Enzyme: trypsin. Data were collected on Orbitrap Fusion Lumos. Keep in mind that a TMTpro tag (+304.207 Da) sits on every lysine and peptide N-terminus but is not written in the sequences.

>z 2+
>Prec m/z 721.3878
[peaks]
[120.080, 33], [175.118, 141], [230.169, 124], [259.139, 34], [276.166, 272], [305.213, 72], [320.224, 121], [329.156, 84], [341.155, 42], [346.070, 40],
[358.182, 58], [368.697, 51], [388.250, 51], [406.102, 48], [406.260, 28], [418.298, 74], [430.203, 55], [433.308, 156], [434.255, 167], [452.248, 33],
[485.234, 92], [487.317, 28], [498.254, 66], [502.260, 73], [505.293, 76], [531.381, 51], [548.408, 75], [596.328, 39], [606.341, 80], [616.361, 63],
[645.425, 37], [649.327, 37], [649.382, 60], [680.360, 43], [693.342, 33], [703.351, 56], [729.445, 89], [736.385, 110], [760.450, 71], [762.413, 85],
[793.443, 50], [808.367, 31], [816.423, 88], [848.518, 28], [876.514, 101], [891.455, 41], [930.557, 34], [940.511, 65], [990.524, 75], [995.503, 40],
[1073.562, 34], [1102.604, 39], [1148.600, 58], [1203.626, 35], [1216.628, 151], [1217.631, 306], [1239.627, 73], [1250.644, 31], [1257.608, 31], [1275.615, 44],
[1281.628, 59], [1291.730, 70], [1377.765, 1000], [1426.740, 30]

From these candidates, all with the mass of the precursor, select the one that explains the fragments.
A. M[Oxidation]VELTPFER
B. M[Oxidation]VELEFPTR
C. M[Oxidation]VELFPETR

The answer is C, M[Oxidation]VELFPETR. Match counts for b and y ions: 8 for A, 9 for B and 11 for C.

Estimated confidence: almost certain, 99%
Identified fragments: 276.166 = y2, 175.118 = y1, 876.514 = b5-CH4SO, 485.234 = y4-NH3, 729.445 = b4-CH4SO, 762.413 = y6, 990.524 = y8, 502.260 = y4, 305.213 = whole tag, 940.511 = b5, 616.361 = b3-CH4SO, 1148.600 = b7-H2O, 793.443 = b4, 680.360 = b3, 891.455 = y7, 1102.604 = b7-CH4SO, 649.327 = y5, 259.139 = y2-NH3, 120.080 = imm(F), 452.248 = b1, 487.317 = b2-CH4SO